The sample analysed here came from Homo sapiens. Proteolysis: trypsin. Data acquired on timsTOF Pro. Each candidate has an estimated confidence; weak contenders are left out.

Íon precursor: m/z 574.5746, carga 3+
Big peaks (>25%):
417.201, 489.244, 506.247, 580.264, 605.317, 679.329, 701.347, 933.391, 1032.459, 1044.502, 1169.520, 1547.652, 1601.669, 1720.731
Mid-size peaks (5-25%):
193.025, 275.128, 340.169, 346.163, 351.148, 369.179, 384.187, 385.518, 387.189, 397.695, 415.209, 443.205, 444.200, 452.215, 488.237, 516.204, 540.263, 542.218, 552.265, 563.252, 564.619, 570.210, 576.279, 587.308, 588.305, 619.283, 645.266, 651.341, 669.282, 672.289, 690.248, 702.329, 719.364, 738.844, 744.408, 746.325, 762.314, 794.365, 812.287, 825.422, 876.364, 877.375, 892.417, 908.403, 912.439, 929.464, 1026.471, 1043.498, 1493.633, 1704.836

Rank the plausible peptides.
1. C[Propionamide]GFC[Propionamide]HVGEEENEAR | secure, 99%

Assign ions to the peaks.
933.391 [y8] | 1032.459 [y9] | 1169.520 [y10] | 1547.652 [y13] | 489.244 [y4] | 690.248 [b5] | 672.289 [y11++] | 876.364 [y7] | 351.148 [a3]

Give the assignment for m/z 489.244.
The ion y4 accounts for m/z 489.244: the last 4 residues (NEAR), charge 1+.